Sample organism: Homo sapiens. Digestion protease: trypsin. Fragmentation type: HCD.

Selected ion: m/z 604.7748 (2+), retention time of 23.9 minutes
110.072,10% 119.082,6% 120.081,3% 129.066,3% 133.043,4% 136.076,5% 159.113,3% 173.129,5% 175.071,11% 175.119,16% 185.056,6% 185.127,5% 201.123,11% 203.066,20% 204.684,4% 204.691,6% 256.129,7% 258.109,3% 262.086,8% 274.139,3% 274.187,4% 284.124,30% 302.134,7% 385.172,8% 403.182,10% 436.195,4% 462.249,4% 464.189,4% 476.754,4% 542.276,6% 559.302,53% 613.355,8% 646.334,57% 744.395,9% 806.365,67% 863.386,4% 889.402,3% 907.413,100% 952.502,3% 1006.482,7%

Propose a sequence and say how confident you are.
DSVTC(cam)SPGMVR (99%)

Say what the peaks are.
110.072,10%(?) 119.082,6%(?) 120.081,3%(?) 129.066,3%(?) 133.043,4%(immonium C(cam)) 136.076,5%(?) 159.113,3%(?) 173.129,5%(int VT-28) 175.071,11%(a2) 175.119,16%(y1) 185.056,6%(b2-18) 185.127,5%(?) 201.123,11%(int VT) 203.066,20%(b2) 204.684,4%(?) 204.691,6%(?) 256.129,7%(?) 258.109,3%(?) 262.086,8%(int TC(cam)) 274.139,3%(a3) 274.187,4%(y2) 284.124,30%(b3-18) 302.134,7%(b3) 385.172,8%(b4-18) 403.182,10%(b4) 436.195,4%(?) 462.249,4%(y4) 464.189,4%(?) 476.754,4%(?) 542.276,6%(y5-17) 559.302,53%(y5) 613.355,8%(?) 646.334,57%(y6) 744.395,9%(?) 806.365,67%(y7) 863.386,4%(?) 889.402,3%(y8-18) 907.413,100%(y8) 952.502,3%(?) 1006.482,7%(y9)

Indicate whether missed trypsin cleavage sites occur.
No, none.